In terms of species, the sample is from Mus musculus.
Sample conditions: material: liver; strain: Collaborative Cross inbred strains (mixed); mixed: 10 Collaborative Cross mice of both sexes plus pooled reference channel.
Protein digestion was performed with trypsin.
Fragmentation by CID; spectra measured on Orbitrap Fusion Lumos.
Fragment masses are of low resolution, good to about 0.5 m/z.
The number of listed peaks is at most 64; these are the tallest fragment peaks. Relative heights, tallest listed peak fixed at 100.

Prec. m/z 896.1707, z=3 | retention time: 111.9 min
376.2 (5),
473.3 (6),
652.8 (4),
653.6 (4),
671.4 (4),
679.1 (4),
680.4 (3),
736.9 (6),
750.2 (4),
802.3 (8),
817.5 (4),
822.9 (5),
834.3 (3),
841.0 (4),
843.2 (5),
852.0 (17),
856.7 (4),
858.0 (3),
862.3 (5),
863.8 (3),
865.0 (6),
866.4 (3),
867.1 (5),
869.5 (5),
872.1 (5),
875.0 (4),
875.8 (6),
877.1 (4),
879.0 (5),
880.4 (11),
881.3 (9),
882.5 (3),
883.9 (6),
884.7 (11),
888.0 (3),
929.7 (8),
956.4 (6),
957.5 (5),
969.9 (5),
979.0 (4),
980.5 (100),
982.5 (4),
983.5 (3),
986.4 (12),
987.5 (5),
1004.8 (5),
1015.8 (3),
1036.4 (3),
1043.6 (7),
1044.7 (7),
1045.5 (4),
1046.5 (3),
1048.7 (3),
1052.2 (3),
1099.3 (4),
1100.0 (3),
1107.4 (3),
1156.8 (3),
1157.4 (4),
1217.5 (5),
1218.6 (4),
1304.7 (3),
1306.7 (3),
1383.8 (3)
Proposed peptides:
- [+229.1629]-QLASTLLSPLESPIQEASSEK[+229.1629] - 0.99
Modified residues: a TMT 6/10/11-plex tag on the N-terminus and a TMT 6/10/11-plex tag on K21
Elemental formula: C112[13C]8H202N26[15N]2O40
Mass error: +2.2 ppm
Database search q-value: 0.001
Organism: Mus musculus
Residues whose order the peaks leave open: Q1-T5, P9-E11, P13-E16, A17-E20
Matched peaks: [(376.2, "y1"), (652.8, "y10^2+"), (750.2, "y5"), (956.4, "b7"), (979.0, "y16^2+"), (1043.6, "b8"), (1217.5, "y9"), (1218.6, "y9 isotope"), (1304.7, "y10")]